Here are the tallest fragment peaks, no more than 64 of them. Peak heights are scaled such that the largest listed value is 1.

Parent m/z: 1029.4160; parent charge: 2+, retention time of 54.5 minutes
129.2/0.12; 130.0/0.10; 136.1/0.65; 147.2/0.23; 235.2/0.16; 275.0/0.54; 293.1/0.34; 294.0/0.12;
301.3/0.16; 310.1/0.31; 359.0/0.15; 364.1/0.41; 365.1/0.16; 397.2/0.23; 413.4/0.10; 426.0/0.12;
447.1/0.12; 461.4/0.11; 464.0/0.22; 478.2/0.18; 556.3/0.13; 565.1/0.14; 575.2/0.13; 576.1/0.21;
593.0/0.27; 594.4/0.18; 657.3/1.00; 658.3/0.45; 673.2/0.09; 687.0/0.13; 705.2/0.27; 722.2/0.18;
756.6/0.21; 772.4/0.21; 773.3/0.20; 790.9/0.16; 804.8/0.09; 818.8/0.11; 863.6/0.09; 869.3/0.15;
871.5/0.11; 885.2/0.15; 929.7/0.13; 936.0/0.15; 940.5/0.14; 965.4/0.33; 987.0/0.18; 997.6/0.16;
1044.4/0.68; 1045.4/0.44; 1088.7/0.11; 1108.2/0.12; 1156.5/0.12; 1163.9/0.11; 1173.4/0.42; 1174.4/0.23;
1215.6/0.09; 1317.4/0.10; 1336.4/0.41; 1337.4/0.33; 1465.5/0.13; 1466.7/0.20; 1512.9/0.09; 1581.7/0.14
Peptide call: (ac)-SYANDEYEGSQDPYSYK - confident
Formula: C90H120N20O36
Explained intensity: 64%
Bond coverage: 12 of 16
Taxon: Xenopus laevis
Neutral mass: 2056.817 Da
Marked peaks: 147.2 y1; 310.1 y2; 397.2 y3; 657.3 y5; 772.4 y6; 1044.4 y9; 1173.4 y10; 1336.4 y11; 1465.5 y12; 790.9 y13 2+; 293.1 b2; 364.1 b3; 478.2 b4; 593.0 b5; 722.2 b6; 885.2 b7; 129.2 y1-H2O; 1156.5 y10-NH3; 275.0 b2-H2O; 575.2 b5-H2O; 576.1 b5-NH3; 705.2 b6-NH3; 565.1 a5; 136.1 immonium Y; 658.3 y5 isotope; 1045.4 y9 isotope; 1174.4 y10 isotope; 1337.4 y11 isotope

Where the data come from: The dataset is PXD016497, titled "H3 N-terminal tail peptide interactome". organism=Xenopus laevis. For digestion, trypsin was used. Spectra were acquired by HCD fragmentation; the instrument was Orbitrap Fusion. Fragments were measured at unit resolution, so match them within 0.5 m/z.